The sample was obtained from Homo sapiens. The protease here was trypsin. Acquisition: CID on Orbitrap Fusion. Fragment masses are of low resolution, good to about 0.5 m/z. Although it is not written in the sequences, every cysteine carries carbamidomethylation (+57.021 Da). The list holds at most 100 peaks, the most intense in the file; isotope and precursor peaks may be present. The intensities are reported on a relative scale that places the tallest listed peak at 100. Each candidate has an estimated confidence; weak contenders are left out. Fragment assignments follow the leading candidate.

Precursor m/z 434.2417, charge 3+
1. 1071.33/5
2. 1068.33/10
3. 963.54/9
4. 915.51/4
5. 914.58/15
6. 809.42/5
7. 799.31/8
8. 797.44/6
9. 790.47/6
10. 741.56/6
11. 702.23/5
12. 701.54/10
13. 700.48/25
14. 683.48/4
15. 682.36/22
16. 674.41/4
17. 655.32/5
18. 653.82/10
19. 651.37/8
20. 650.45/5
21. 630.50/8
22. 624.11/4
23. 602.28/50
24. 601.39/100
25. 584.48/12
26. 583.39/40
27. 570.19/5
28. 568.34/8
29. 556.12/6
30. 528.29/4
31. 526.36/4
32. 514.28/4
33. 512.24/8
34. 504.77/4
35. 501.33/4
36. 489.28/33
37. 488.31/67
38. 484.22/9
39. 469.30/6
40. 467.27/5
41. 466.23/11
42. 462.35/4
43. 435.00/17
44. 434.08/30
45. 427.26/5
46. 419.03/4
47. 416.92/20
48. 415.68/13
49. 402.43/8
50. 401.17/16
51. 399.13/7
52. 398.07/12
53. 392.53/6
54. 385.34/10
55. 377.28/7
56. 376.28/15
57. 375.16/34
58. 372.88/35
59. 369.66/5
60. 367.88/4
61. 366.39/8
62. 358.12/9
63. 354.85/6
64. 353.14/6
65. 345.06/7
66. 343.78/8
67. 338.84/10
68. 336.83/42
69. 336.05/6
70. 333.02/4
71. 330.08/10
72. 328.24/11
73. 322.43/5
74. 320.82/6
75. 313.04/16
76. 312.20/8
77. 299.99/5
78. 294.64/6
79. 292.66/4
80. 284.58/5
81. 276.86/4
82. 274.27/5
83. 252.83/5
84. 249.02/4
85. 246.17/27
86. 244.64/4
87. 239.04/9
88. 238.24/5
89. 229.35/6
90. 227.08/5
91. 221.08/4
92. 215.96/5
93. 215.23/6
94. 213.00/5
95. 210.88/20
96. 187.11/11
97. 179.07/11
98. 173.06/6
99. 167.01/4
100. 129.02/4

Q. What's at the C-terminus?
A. R = arginine.

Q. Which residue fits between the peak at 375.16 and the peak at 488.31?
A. Delta = 113.15; match: leucine or isoleucine (L/I) (residue mass 113.08).

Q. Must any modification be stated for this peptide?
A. None.

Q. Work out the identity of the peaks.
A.
y2+ +AR 246.17
y3+ +E 375.16
y4+ +L 488.31
y5+ +L 601.39
y8+ +DVV 914.58
b2+ +GD 173.06
b3+ +T 274.27
b10++ 528.29
y3-NH3+ 358.12
b5-H2O+ 484.22
y5-H2O+ or b6-H2O+ 583.39
y6+ or b7+ 700.48
y5+ 13C 602.28
y8+ 13C 915.51

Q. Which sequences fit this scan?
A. GDTLDVVLLEAR
Conf.: almost certain, 99%

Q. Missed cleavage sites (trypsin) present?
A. It has none.

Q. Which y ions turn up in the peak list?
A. y2, y3, y4, y5 and y8.

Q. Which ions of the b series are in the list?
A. b2, b3 and b10.

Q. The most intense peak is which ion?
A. m/z 601.39 is assigned as y5+, that is, the last 5 residues (LLEAR), charge 1+.